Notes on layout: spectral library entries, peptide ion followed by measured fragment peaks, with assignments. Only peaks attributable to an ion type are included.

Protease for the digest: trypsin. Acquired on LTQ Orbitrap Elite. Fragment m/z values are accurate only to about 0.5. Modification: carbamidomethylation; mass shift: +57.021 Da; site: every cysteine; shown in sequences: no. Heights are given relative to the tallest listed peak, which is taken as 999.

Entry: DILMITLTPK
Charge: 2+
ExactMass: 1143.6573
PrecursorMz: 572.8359
Mz: [201.05, 229.12, 244.12, 314.16, 327.14, 336.77, 342.09, 345.20, 440.19, 445.27, 449.77, 458.28, 459.17, 586.38, 669.38, 672.41, 687.41, 782.46, 785.53, 800.39, 803.59, 898.55, 901.54, 916.50]
intensity: [330, 139, 182, 52, 43, 154, 567, 677, 40, 62, 258, 315, 94, 167, 139, 518, 143, 763, 150, 620, 464, 140, 317, 999]
label: ["a2", "b2", "y2", "a3", "y3-H2O", "y6^2", "b3", "y3", "y4-H2O", "a4", "y8-H2O^2", "y4", "y4+i", "b5", "b6-H2O", "y6", "b6", "b7-H2O", "y7-H2O", "b7", "y7", "y8-H2O", "b8", "y8"]
Match probability: 99%

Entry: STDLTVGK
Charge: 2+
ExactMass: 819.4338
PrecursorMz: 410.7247
Mz: [161.08, 171.10, 189.00, 204.07, 286.12, 303.20, 304.12, 367.19, 404.24, 517.39, 518.29, 599.38, 632.38, 733.49]
intensity: [64, 27, 208, 103, 65, 76, 71, 60, 20, 198, 25, 35, 999, 50]
label: ["a2", "b2-H2O", "b2", "y2", "b3-H2O", "y3", "b3", "y7^2", "y4", "y5", "b5", "b6-H2O", "y6", "y7"]
Match probability: 99%

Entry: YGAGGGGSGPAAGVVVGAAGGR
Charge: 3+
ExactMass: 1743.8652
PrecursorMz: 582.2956
Mz: [289.25, 360.22, 431.25, 480.85, 488.26, 530.26, 541.44, 587.37, 589.34, 629.38, 657.84, 664.40, 686.50, 693.34, 728.95, 757.48, 903.46, 960.46, 1059.56, 1158.65]
intensity: [247, 97, 173, 104, 999, 540, 75, 262, 32, 570, 439, 39, 222, 608, 734, 102, 47, 282, 378, 205]
label: ["y3", "y4", "y5", "b13^2", "y6", "b14^2", "y13^2", "y7", "b8-H2O", "b16^2", "b17^2", "b9", "y8", "b18^2", "b19^2", "b20^2", "b12", "b13", "b14", "b15"]
Match probability: 99%